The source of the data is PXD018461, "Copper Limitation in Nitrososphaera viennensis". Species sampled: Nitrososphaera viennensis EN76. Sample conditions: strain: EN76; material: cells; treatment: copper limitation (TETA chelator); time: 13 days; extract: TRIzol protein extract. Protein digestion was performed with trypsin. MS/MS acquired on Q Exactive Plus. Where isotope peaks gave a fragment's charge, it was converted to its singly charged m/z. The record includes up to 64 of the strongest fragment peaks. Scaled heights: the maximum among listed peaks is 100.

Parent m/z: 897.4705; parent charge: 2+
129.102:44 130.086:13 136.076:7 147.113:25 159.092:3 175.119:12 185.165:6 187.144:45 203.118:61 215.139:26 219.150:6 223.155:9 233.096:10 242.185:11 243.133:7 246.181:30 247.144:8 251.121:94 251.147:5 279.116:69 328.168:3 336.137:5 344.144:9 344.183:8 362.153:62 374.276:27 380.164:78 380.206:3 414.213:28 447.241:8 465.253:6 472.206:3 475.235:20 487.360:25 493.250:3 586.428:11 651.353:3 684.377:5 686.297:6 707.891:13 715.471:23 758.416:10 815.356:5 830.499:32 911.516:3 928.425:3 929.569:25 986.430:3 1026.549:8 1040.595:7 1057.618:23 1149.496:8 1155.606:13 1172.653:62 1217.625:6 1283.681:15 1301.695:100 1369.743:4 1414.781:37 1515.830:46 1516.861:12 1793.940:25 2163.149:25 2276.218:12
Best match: FMTIEDQVDEVLKVK
Est. probability: 0.99
Modified residues: none
Elemental formula: C80H132N18O26S
Mass error: -0.9 ppm
Matched intensity: 79%
Bond coverage: 13 of 14
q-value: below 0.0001
Protein match: Inosine-5'-monophosphate dehydrogenase (guaB, A0A060HU17)
Organism: Nitrososphaera viennensis
Order not shown by the fragments: F1-M2
Marked peaks: y11 at 1301.695, a2 at 251.121, b3 at 380.164, b2 at 279.116, y10 at 1172.653, b3-H2O at 362.153, y13 at 1515.830, internal-TI-CO at 187.144, y1-H2O at 129.102, y12 at 1414.781, y7 at 830.499, y2 at 246.181, y3 at 374.276, internal-TI at 215.139, y4 at 487.360, prec at 1793.940, y8 at 929.569, y1 at 147.113, y6 at 715.471, y9 at 1057.618, b4-H2O at 475.235, y11-H2O at 1283.681, y12++ at 707.891, y1-NH3 at 130.086, y5 at 586.428, internal-LK at 242.185, internal-MT at 233.096, y13++ at 758.416, internal-VDE at 344.144, internal-TIE at 344.183, y9-NH3 at 1040.595, internal-IE at 243.133, a4 at 465.253, b4 at 493.250, internal-EDQV at 472.206, y11++ at 651.353